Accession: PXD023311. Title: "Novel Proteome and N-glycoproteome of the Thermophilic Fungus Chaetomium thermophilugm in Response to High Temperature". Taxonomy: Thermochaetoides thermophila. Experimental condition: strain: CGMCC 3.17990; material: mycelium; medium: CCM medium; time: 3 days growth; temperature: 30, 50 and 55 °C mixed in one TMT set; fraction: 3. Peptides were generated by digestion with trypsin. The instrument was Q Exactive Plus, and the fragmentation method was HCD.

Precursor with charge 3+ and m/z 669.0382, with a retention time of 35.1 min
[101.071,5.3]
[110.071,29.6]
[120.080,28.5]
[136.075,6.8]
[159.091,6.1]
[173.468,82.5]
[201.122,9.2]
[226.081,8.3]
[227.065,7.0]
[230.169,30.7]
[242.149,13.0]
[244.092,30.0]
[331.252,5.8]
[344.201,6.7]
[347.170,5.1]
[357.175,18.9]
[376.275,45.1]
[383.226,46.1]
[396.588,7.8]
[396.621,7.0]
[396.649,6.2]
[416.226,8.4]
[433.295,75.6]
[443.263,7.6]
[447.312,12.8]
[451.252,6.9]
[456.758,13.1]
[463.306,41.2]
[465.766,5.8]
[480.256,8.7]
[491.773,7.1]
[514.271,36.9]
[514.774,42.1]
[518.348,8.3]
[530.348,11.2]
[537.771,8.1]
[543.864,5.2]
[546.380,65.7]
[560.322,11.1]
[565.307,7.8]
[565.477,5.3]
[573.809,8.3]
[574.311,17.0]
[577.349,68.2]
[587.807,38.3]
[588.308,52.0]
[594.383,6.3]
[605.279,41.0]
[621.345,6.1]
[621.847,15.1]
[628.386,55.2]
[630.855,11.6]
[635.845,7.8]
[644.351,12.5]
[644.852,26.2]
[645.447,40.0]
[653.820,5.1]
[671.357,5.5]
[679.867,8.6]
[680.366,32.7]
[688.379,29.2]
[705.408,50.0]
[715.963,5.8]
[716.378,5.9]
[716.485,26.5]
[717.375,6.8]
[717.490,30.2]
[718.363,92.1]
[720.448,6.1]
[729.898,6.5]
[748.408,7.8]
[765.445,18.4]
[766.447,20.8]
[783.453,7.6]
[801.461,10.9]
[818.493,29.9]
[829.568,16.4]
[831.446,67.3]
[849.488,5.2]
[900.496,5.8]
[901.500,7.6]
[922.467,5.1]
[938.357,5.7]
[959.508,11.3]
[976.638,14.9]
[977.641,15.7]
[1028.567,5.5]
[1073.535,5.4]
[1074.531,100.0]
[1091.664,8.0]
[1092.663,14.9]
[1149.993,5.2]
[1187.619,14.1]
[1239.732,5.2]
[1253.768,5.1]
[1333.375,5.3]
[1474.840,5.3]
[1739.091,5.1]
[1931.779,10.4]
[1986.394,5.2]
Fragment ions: no assignments
Top hit: unknown
Measured neutral mass: 2004.093 Da